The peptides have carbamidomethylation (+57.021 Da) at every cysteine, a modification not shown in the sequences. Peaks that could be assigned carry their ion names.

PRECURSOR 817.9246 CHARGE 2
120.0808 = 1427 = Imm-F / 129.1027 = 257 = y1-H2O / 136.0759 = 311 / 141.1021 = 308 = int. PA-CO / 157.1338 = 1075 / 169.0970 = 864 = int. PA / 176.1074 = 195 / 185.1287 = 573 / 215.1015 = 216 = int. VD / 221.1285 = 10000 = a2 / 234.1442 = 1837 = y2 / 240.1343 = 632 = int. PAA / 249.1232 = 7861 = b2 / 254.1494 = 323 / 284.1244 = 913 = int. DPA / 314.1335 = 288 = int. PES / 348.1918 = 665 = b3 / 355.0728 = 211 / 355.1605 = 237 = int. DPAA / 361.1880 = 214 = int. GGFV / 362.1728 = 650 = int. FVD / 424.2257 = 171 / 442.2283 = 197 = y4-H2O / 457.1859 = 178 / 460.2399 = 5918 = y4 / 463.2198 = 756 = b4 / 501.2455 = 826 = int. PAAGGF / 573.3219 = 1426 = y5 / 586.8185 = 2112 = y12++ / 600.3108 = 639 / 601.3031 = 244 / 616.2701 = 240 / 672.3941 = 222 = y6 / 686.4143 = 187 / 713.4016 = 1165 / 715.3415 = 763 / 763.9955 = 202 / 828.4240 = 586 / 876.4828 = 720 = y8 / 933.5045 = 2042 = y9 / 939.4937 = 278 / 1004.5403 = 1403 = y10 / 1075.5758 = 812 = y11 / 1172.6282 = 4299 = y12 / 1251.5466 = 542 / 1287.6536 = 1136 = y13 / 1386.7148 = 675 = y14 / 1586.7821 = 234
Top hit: TFVDPAAGGFVLPESK - near certain
Mods: none
Formula: C76H115N17O23
Precursor mass error: -0.3 ppm
Intensity explained: 86%
Order not fixed by the main ion series: T1-F2, G9-F10, P13-E14, S15-K16

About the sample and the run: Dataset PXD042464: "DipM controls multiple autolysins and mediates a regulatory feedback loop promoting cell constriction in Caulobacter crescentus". Sample species: Caulobacter vibrioides. Formaldehyde-crosslinked cells grown in M2G with xylose were lysed (French press, Triton X-100), anti-FLAG magnetic bead pull-down, on-bead trypsin digestion, C18 cleanup, LC-MS/MS on Q Exactive Plus. Experimental condition: strain: NA1000 derivative; material: cells; extract: anti-FLAG co-immunoprecipitation after formaldehyde crosslinking. The peptides come from proteins digested with trypsin. MS2 spectra: HCD, acquired on Q Exactive Plus.